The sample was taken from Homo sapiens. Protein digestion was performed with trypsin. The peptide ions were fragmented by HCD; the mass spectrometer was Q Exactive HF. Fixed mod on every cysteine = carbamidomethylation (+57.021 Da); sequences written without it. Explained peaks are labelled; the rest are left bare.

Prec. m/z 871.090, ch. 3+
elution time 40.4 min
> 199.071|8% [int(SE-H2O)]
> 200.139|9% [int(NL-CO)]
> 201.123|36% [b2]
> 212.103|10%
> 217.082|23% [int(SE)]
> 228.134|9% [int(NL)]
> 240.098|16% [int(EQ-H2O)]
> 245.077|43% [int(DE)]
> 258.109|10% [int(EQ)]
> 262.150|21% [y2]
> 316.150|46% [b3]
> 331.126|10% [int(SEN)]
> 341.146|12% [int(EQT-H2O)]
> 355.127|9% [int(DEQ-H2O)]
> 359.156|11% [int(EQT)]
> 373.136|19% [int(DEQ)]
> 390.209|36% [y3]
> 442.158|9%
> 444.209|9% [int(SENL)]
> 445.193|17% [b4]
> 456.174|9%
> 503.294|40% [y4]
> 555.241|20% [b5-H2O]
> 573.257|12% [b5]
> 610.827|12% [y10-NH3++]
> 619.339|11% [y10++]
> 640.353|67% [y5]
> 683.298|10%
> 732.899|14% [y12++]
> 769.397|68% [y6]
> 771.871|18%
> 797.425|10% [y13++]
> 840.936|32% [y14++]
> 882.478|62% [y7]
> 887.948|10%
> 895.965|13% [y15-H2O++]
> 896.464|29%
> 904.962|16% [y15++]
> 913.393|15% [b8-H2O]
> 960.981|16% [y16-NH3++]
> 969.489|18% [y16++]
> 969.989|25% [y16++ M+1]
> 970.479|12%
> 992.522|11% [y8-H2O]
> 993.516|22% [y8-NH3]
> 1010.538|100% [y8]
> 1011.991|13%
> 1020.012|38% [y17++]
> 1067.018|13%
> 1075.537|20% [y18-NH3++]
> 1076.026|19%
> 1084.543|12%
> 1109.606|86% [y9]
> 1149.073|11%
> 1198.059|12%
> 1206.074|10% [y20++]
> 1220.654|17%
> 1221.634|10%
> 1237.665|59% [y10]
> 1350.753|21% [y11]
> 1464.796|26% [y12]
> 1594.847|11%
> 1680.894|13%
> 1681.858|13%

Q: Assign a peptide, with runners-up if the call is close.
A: SLDEQTEQSENLQVQLEHLQSR (prob. 0.99)